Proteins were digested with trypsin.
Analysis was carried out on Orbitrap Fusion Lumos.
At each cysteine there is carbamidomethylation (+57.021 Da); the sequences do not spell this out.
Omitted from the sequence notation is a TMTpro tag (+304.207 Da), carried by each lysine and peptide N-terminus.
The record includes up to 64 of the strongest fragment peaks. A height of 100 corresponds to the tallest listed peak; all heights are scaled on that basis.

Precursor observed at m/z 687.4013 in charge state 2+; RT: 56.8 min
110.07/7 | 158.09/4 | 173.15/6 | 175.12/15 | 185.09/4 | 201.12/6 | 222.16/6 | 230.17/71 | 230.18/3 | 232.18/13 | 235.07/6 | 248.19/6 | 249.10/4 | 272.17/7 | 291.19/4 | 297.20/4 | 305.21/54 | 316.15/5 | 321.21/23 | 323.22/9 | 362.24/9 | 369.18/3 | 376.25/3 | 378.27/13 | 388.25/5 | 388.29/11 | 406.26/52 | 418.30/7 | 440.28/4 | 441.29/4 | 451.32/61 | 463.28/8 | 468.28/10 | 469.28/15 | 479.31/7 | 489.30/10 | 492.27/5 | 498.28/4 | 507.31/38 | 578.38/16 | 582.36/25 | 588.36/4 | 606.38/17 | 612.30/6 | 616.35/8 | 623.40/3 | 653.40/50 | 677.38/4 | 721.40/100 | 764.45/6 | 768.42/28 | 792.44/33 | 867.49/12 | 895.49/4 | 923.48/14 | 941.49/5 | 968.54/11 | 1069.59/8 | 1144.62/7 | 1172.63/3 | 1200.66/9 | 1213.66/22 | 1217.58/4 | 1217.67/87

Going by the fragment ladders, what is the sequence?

The precursor sits at m/z 687.4013 with charge 2+, so the neutral mass is 1372.788 Da.

y series, read from the C-terminus, starting from water plus a proton (19.018):
y1 451.32: +432.30 = K(+304.21)
y2 582.36: +131.04 = M
y3 653.40: +71.04 = A
y4 768.42: +115.02 = D
y5 867.49: +99.07 = V
y6 968.54: +101.05 = T
From the last y ion to the intact peptide (MH+): 405.26 = T with the terminal +304.21

b ladder as read from the N-terminus, with a proton (1.007) as the base:
b1 406.26: +405.25 = T with the terminal +304.21
b2 507.31: +101.05 = T
b3 606.38: +99.07 = V
b4 721.40: +115.02 = D
b5 792.44: +71.04 = A
b6 923.48: +131.04 = M
MH+ less water exceeds the last b ion by 432.30, corresponding to K(+304.21)

The matching sequence is TTVDAMK, which has a calculated mass of 1372.788 Da.

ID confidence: high
Assigned peaks: 201.12 (TV internal), 305.21 (intact tag), 316.15 (TVD internal), 378.27 (a1), 406.26 (b1), 451.32 (y1), 479.31 (a2), 489.30 (b2-H2O), 507.31 (b2), 578.38 (a3), 582.36 (y2), 606.38 (b3), 653.40 (y3), 721.40 (b4), 764.45 (a5), 768.42 (y4), 792.44 (b5), 867.49 (y5), 895.49 (a6), 923.48 (b6), 968.54 (y6)